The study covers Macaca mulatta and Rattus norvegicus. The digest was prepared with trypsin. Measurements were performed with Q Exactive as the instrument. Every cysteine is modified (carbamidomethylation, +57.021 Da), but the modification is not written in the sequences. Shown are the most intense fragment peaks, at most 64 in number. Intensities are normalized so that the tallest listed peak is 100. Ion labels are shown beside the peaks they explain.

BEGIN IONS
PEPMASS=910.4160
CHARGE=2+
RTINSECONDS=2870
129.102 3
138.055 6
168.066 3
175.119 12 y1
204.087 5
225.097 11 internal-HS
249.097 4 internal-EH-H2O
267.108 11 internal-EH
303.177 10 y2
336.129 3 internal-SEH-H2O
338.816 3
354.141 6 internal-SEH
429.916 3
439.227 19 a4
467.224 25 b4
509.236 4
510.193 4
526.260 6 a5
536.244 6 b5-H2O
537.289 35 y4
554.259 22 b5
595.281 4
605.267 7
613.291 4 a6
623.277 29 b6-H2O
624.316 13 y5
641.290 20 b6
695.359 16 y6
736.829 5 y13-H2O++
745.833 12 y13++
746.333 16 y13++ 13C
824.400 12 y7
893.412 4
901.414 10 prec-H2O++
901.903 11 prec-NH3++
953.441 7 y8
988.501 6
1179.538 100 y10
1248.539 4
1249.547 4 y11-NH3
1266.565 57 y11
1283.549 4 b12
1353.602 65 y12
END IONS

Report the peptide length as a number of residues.
Number of residues: 16.

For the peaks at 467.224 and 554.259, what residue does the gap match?
The separation is 87.035, consistent with serine (S) at residue mass 87.032.

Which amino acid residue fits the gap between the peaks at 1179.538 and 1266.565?
The two peaks differ by 87.027; this matches serine (S), residue mass 87.032.

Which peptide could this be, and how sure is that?
LSEHSSPEEEASPHQR, probability 99%

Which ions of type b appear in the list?
b4, b5, b6 and b12.